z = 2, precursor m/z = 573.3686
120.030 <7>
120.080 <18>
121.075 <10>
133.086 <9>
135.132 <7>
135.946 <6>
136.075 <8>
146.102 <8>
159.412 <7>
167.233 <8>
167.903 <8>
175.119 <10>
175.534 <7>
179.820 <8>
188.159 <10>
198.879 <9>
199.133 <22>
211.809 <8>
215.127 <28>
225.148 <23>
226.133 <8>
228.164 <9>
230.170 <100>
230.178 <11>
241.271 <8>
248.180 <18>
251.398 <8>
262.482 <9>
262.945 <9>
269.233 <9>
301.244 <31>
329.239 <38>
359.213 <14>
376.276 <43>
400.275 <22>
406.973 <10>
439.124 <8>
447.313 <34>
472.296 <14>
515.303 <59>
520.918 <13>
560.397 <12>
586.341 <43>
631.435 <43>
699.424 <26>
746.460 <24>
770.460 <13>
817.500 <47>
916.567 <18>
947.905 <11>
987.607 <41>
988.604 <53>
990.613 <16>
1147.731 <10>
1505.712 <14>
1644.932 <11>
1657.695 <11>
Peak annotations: 376.276 y1 +K(tmt), 447.313 y2 +A, 560.397 y3 +L, 631.435 y4 +A, 746.460 y5 +D, 817.500 y6 +A, 329.239 b1 +(tmt)-V, 400.275 b2 +A, 515.303 b3 +D, 586.341 b4 +A, 699.424 b5 +L, 770.460 b6 +A, 301.244 a1, 230.170 tag ion
Sequence: (tmt)-VADALAK(tmt)
Assignment confidence: secure
Modifications: a TMT 6/10/11-plex tag on the N-terminus and a TMT 6/10/11-plex tag on K7
Chemical formula: C46[13C]8H94N10[15N]2O14
Theoretical neutral mass: 1144.7222 Da
Mass error: +0.4 ppm
Bond coverage: 6 of 6
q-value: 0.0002
Measured neutral mass: 1144.723 Da

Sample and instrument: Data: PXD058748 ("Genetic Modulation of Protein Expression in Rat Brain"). Taxon: Rattus norvegicus. The sample: material: whole brain. Peptides were produced with trypsin as the protease. Note that the data were acquired on Orbitrap Fusion with HCD fragmentation.